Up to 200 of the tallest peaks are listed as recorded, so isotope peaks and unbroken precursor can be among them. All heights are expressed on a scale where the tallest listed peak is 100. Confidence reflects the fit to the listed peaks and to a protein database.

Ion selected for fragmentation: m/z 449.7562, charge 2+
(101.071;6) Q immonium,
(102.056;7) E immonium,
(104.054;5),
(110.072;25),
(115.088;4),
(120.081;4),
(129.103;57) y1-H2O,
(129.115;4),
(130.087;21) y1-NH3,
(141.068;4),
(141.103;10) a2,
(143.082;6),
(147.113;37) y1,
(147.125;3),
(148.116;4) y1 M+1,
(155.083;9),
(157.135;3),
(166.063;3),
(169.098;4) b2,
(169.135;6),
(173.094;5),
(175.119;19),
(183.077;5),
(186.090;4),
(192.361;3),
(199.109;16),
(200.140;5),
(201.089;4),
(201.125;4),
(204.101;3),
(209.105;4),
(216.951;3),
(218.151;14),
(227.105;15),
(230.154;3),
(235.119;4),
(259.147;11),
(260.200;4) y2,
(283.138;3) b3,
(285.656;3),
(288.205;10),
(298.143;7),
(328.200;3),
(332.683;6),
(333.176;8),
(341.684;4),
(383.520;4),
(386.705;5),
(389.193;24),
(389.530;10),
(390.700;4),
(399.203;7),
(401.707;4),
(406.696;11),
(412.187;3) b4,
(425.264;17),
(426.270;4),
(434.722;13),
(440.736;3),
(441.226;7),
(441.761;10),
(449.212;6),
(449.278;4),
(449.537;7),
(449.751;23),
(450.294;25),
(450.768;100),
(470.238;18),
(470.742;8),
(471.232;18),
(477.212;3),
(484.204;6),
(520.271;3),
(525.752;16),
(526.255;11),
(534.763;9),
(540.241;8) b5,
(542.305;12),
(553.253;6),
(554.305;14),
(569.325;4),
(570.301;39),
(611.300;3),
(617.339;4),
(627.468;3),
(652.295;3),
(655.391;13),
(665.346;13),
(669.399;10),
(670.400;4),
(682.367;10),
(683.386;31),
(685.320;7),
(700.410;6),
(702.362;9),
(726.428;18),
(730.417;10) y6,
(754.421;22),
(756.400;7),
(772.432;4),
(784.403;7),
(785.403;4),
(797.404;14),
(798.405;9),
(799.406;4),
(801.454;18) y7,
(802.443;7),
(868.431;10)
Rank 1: PANEQVLK - 85%
Formula: C39H67N11O13; Precursor error: +6.5 ppm; Matched intensity: 17%; Protein match: Large ribosomal subunit protein bL20 (rplT, A0A8S0W1U9); Observed mass: 897.498 Da; Order not fixed by the main ion series: none

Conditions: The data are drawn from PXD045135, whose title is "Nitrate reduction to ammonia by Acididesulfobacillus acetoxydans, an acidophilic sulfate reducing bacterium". This one is from Acididesulfobacillus acetoxydans. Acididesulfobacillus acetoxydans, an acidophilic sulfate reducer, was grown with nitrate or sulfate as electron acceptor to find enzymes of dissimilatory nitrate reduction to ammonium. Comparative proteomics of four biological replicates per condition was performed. Sample details: strain: DSM 29876; material: cells; medium: anoxic basal medium with glycerol and yeast extract; time: mid-exponential phase; treatment: nitrate as electron acceptor (20 mM nitrate). Digestion of the proteins employed trypsin. Spectra from Orbitrap Exploris 480, fragmentation method HCD.